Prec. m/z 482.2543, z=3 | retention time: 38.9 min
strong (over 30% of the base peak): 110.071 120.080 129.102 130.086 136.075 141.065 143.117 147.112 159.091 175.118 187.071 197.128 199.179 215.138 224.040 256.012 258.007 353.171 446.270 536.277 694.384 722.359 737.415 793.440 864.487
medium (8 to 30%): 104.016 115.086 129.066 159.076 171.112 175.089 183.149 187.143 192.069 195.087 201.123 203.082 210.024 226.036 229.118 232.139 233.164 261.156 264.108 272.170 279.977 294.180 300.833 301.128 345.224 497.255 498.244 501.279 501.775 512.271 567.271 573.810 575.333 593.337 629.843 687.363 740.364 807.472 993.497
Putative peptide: ADLSGHGLTFTIGR
Confidence: 99%
Modifications: none
Error: -4.1 ppm
Intensity explained: 29%
Neutral mass: 1443.741 Da
Peak identities:
H immonium 110.071
F immonium 120.080
a2 159.076
y1 175.118
b2 187.071
y2 232.139
y3 345.224
y4 446.270
y9++ 501.279
y5-H2O 575.333
y5 593.337
y12++ 629.843
y13++ 687.363
y6 694.384
y7 807.472
y8 864.487

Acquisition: The protease used was trypsin. Instrument = Q Exactive HF.